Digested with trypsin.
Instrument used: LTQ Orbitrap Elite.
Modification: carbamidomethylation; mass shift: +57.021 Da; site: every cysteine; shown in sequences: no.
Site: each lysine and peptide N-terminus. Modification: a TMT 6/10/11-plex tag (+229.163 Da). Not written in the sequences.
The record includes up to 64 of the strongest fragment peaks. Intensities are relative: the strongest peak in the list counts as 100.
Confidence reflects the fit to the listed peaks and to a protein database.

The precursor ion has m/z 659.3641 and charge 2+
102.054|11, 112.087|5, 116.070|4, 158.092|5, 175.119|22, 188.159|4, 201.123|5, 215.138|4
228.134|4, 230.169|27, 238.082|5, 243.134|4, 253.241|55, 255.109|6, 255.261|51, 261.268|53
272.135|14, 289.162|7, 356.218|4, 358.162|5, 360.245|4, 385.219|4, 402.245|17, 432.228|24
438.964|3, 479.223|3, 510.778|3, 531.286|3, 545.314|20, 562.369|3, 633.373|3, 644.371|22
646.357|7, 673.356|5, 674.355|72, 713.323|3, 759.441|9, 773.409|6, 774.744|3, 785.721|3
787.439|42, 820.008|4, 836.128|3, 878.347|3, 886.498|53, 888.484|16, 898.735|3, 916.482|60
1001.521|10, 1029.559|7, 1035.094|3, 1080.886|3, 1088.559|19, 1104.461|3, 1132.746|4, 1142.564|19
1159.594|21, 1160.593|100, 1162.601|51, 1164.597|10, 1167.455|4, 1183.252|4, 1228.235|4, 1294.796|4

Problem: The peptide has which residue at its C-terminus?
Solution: Arginine (R).

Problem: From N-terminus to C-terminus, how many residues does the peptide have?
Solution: Residues: 9.

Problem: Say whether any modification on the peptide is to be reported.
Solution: No.

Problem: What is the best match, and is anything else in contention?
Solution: SDLELEINR
Confidence: 99%
Other possibilities: none close

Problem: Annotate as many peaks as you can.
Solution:
102.05  E immonium
112.09  R-NH3 immonium
158.09  y(1)-NH3
175.12  y(1)
215.14  internal LE-CO
228.13  internal IN
230.17  intact tag
243.13  internal LE
272.14  y(2)-NH3
289.16  y(2)
356.22  internal LEL
358.16  internal DLE
385.22  y(3)-NH3
402.25  y(3)
432.23  b(2)
531.29  y(4)
545.31  b(3)
644.37  y(5)
646.36  a(4)
674.36  b(4)
759.44  a(5)
773.41  y(6)
787.44  b(5)
886.50  y(7)
888.48  a(6)
916.48  b(6)
1001.52  y(8)
1029.56  b(7)

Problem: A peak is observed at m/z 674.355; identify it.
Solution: What appears at m/z 674.355 is b(4), namely the first 4 residues (SDLE), charge 1+.

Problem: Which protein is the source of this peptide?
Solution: Rootletin (MGAL_10B030738, A0A8B6DTX0), residues 757 to 765.